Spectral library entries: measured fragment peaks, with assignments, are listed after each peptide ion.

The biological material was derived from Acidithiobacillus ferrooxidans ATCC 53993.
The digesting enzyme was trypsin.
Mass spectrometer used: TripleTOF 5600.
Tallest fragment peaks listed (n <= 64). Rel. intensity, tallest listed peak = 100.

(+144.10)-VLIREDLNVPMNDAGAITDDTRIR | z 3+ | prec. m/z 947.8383
145.112 6
175.118 6 y1
229.104 6
244.179 6 b1
357.262 11 b2
389.253 9
429.212 7
458.161 18
470.339 8 b3
485.319 6
501.246 8
528.328 21 y4-NH3
545.349 13
545.351 18 y4
609.435 8
626.370 10
644.347 11
657.273 10
660.373 17
660.377 11 y5
738.462 7 b5-NH3
740.401 7
758.375 7 y6-NH3
770.405 6
813.438 7
815.403 9
840.450 9
853.490 22 b6-NH3
858.453 8 y7-H2O
859.434 19 y7-NH3
870.524 46 b6
876.452 12 y7
951.486 6
954.529 9
972.512 9 y8-NH3
983.608 14 b7
986.514 10 y18^2+
989.511 7
1043.589 12
1057.597 6
1060.580 8 y9
1069.657 17 a8
1075.590 8
1080.644 15
1097.633 42
1097.651 77 b8
1100.567 13 y10-NH3
1117.597 11 y10
1128.590 6
1168.727 69 a9
1171.626 8 y11-NH3
1179.650 9
1188.608 23
1188.638 6 y11
1196.711 19 b9
1196.716 43
1303.656 7 y12
1628.780 12 y15-NH3
1645.784 21
1645.807 11 y15
1653.894 30 b13
1830.982 7
2823.435 13
2840.572 100
Estimated probability: 99%

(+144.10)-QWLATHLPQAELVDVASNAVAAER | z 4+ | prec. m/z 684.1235
110.071 53 imm. H
120.081 62
136.076 48
145.111 61 whole tag
175.118 42 y1
264.169 29
273.156 43 y5^2+
274.146 28
276.170 34
280.158 29
287.170 43
291.216 77
292.185 61
297.154 37 PQA internal
299.158 35
301.183 39
348.234 73
400.270 78
426.200 32 PQAE internal
438.276 60
446.229 81 y4
459.251 44 b2
484.263 27
495.299 46
505.290 47
539.278 48
545.307 91 y5
547.290 44
551.361 41
572.335 55 b3
574.317 27
584.308 31
604.344 47
611.336 46
616.351 31 y6
617.347 34
632.352 27
643.365 38 b4
644.357 43
646.317 39
666.391 45
726.397 95 b5-H2O
728.367 59
730.375 48 y7
744.423 68 b5
753.375 33
765.454 57
802.439 27
817.424 28 y8
818.414 52
854.482 33
864.484 39
870.479 29
875.448 27
881.462 34
881.471 47 b6
888.465 57 y9
959.443 28
966.555 39
994.565 76 b7
1219.636 40
1419.722 100 b11
1533.769 28
1746.909 30 b14
Estimated probability: 99%

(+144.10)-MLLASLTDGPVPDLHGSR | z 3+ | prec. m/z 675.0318
110.071 34 imm. H
120.079 16
136.075 13
145.106 31
175.113 15
213.086 13 PD internal
276.150 29 b1
288.147 14
291.213 32
292.174 13
301.164 21 y3-H2O
341.164 15
361.219 14
387.220 15
388.246 17
389.230 35 b2
392.253 14
394.200 12
400.237 18
405.219 17
419.255 15
435.236 20
442.248 16
449.272 22
455.296 14
456.220 18
474.324 17 a3
480.199 13
488.227 14
500.292 17
502.319 47 b3
520.259 19
532.290 16
545.308 18
557.324 14
569.315 62 y5
573.351 35 b4
598.310 15
602.327 20
607.318 16
625.307 16
641.368 13
642.372 57 b5-H2O
658.375 26
660.387 40 b5
684.354 20 y6
686.419 17
715.405 30
738.357 19
764.369 18 y7-NH3
774.385 29
781.392 13
781.398 100 y7
782.392 16
845.485 14
851.438 20
873.460 15
934.550 19
977.528 31 y9
1034.531 27 y10
1046.571 22 b9
1074.525 30
1149.572 23 y11
1149.582 13
Estimated probability: 99%

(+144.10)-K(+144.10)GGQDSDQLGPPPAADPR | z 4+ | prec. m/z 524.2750
101.081 9
145.112 6
175.120 15 y1
216.163 4
240.129 5
244.121 4
255.150 9 y2-NH3
256.143 4
260.153 4
266.169 6
272.171 100 y2
288.207 6
291.217 4
300.073 4
304.156 4
316.207 4
355.159 14 PAAD internal
370.187 4
379.213 7 b5-NH3^2+
380.231 4
387.232 4
389.239 5
431.233 10 b6^2+
452.228 20
494.236 18
511.265 4 y5-H2O
513.245 5
530.274 6
531.313 5
532.326 5
549.268 6 PPPAAD internal
622.289 7
626.325 19 y6
630.338 9
633.385 4
657.383 5
659.386 7
659.421 12
698.340 5
702.450 4
706.356 4 y7-NH3
723.386 15 y7
741.437 4
774.429 48 b5
804.429 4
815.468 4
821.398 4
832.401 7
833.545 6
839.494 4
842.390 5
878.491 5
904.510 4
958.470 12 b7-H2O
974.477 6
976.480 28
976.493 52 b7
993.511 28
1047.634 8
1057.548 4
1076.549 6 a8
1086.540 8 b8-H2O
1104.544 37 b8
1274.641 4 b10
Estimated probability: 99%